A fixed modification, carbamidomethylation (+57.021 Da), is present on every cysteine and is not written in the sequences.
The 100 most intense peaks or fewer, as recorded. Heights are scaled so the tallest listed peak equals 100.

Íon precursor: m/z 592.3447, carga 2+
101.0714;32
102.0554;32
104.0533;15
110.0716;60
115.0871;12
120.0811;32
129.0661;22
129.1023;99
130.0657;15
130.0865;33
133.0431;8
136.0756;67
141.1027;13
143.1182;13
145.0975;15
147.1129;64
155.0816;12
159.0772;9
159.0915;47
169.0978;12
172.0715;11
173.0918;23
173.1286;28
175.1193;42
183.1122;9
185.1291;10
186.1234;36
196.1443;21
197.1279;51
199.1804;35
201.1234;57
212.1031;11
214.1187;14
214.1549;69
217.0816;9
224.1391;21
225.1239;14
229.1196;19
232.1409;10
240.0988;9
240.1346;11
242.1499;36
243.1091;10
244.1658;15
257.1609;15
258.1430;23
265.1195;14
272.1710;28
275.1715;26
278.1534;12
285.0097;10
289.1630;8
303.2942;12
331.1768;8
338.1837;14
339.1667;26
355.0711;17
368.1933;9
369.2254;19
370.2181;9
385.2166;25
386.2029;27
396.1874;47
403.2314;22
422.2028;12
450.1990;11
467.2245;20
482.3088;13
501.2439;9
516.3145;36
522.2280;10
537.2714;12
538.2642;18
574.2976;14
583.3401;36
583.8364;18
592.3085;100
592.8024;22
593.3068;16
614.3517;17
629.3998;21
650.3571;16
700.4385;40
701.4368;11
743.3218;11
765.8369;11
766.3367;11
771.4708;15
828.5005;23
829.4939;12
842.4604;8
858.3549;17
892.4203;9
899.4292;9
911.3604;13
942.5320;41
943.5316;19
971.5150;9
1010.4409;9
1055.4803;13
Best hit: QLNGAALIQQK
Probability correct: 50%
Lower-ranked matches: QLNGAALLQQK (prob. 50%)
Leucine and isoleucine cannot be told apart here.
Peak annotations for the leading candidate:
m/z 101.0714: a1
m/z 129.1023: y1-H2O
m/z 130.0865: y1-NH3
m/z 147.1129: y1
m/z 214.1549: a2
m/z 224.1391: b2-H2O
m/z 225.1239: b2-NH3
m/z 242.1499: b2
m/z 243.1091: int(NGA)
m/z 257.1609: y2-H2O
m/z 258.1430: y2-NH3
m/z 275.1715: y2
m/z 338.1837: b3-H2O
m/z 339.1667: b3-NH3
m/z 385.2166: y3-H2O
m/z 386.2029: y3-NH3
m/z 396.1874: b4-NH3
m/z 403.2314: y3
m/z 467.2245: b5-NH3
m/z 516.3145: y4
m/z 537.2714: b6-H2O
m/z 538.2642: b6-NH3
m/z 583.3401: prec-H2O 2+
m/z 583.8364: prec-H2O 2+ isotope
m/z 629.3998: y5
m/z 650.3571: b7-H2O
m/z 700.4385: y6
m/z 701.4368: y6 isotope
m/z 771.4708: y7
m/z 828.5005: y8
m/z 942.5320: y9
m/z 943.5316: y9 isotope

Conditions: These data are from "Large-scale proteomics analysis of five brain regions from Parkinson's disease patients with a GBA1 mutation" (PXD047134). This one is from Homo sapiens. Conditions of this sample: material: brain tissue; clinical group: idiopathic Parkinson's disease. Digestion: trypsin. Recorded with HCD fragmentation (instrument: Q Exactive HF).